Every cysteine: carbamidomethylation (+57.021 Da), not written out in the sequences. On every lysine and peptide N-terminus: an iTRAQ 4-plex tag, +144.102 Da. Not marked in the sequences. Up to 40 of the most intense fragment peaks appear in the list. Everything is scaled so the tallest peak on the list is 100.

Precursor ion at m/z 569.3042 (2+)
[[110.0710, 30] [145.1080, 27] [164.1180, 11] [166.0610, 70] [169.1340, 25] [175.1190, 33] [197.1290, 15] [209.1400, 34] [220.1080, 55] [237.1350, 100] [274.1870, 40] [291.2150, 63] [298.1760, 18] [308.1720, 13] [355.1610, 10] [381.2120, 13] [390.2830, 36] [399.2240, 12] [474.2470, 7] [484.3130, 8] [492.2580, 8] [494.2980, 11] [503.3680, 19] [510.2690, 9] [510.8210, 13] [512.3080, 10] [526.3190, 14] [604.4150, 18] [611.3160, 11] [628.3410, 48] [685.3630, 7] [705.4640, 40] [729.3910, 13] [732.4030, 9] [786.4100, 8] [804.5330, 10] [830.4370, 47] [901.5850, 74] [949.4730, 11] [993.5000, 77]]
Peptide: YTTPAGEVR 99%
Elemental formula: C47[13C]3H80N13[15N]O16 | Bonds covered: 5 of 8 | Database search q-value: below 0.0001 | Organism: Mus musculus
Fragment ions:
ion	m/z
intact tag	145.1080
y1	175.1190
y2	274.1870
b1	308.1720
internal-PAGE	355.1610
b3-H2O	492.2580
b3	510.2690
y6-NH3	611.3160
y6	628.3410
y7	729.3910
y8	830.4370

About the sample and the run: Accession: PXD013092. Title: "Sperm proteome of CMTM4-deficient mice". Species: Mus musculus. Sample conditions: material: sperm; itraq mix: Cmtm4 knockout and wild type. enzyme=trypsin. Tandem mass spectra were obtained on Q Exactive.